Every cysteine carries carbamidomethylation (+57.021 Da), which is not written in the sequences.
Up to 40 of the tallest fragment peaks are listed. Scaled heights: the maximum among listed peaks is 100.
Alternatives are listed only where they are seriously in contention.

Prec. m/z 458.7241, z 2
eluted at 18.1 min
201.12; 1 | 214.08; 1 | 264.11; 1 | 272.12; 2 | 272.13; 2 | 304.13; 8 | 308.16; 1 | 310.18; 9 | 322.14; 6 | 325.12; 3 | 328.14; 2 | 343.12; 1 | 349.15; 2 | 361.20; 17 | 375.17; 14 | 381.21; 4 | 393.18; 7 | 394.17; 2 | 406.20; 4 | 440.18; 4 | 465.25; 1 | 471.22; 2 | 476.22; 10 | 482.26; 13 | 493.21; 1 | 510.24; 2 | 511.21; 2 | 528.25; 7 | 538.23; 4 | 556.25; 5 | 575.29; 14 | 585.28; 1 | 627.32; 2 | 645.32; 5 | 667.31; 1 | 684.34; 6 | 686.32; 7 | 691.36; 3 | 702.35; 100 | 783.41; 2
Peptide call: DVGYTAYK
How sure: high, 99%
Modified residues: none
Molecular formula: C42H61N9O14
Error: -0.2 ppm
Matched intensity: 58%
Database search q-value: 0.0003
Measured neutral mass: 915.434 Da
Fragment matches: 310.18 [y2], 381.21 [y3], 482.26 [y4], 645.32 [y5], 702.35 [y6], 272.12 [b3], 627.32 [y5-H2O], 684.34 [y6-H2O], 783.41 [y7-H2O], 304.13 [internal GYT-H2O], 322.14 [internal GYT], 393.18 [internal GYTA]

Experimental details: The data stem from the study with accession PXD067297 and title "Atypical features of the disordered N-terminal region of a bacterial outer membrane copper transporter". The sample comes from Caulobacter vibrioides NA1000. The sample: strain: NA1000; medium: PYE. Protease used: trypsin. Spectra were acquired on timsTOF Pro.